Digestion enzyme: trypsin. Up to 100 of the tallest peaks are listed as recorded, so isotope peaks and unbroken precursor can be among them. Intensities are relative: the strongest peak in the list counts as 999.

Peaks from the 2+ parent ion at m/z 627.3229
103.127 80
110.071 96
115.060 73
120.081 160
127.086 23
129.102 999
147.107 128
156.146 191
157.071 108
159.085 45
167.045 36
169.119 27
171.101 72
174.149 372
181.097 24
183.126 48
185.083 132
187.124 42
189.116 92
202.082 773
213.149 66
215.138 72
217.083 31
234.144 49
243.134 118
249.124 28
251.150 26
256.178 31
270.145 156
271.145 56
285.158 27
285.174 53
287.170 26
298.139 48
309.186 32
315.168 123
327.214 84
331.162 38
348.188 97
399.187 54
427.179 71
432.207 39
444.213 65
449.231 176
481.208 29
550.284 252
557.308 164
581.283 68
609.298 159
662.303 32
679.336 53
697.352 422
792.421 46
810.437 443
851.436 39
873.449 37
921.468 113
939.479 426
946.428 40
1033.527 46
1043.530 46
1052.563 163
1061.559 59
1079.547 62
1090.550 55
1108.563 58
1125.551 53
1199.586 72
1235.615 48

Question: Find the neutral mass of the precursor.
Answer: 1252.631 Da, obtained as 2 × (m/z − 1.00728).

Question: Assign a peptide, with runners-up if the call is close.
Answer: SNIELFTTNSK
Probability: 0.99

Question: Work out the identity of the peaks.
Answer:
y1-H2O 129.10
b2 202.08
y7 810.44
y8 939.48
y6 697.35
y5 550.28
y4 449.23
y9 1052.56
imm(F) 120.08
b3 315.17
int(IE) 243.13
y8-H2O 921.47
y3 348.19
int(IE-CO) 215.14
b4-NH3 427.18
b4 444.21
y6-H2O 679.34
y2 234.14
b3-NH3 298.14
y7-H2O 792.42
y4-NH3 432.21
y3-NH3 331.16
int(FT) 249.12
a3 287.17

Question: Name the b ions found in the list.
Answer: b2, b3 and b4.